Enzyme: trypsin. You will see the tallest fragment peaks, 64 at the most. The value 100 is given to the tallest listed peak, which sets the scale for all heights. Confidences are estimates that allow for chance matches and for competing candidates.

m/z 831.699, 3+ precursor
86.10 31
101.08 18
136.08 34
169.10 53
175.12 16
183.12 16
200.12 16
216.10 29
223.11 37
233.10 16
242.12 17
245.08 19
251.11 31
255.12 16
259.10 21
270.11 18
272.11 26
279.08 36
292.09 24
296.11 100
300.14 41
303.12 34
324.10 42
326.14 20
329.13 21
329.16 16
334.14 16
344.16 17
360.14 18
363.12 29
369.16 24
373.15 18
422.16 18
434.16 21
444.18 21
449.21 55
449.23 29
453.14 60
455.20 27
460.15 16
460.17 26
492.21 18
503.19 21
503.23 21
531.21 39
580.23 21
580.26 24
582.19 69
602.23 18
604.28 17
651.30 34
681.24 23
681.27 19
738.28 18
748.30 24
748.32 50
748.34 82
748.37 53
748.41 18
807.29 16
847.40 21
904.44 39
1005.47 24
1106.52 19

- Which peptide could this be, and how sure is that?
  C[+57.0215]YEEVGSQAISYTTGVPAMC[+57.0215]AAK
Reliability: 0.99
Also possible: nothing close

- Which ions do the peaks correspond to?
  449.21 (y4) | 580.26 (y5) | 651.30 (y6) | 326.14 (y6 2+) | 748.34 (y7) | 847.40 (y8) | 904.44 (y9) | 1005.47 (y10) | 503.23 (y10 2+) | 1106.52 (y11) | 324.10 (b2) | 453.14 (b3) | 582.19 (b4) | 681.27 (b5) | 738.28 (b6) | 807.29 (b7-H2O) | 296.11 (a2) | 300.14 (internal PAM) | 422.16 (internal YEE) | 460.17 (internal PAMC[+57.0215]) | 531.21 (internal PAMC[+57.0215]A) | 602.23 (internal PAMC[+57.0215]AA)

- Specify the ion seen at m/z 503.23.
  m/z 503.23 represents y10 2+, namely the last 10 residues (TGVPAMCAAK), charge 2+.

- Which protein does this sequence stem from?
  Saccharopine dehydrogenase (B0X64_08450, A0A2A6UY84, Helicobacter pylori), residues 334 to 356; the same sequence is also encoded elsewhere (other genes: 40).

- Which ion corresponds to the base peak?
  The peak at m/z 296.11 belongs to a2, i.e. the first 2 residues (CY), charge 1+, minus CO.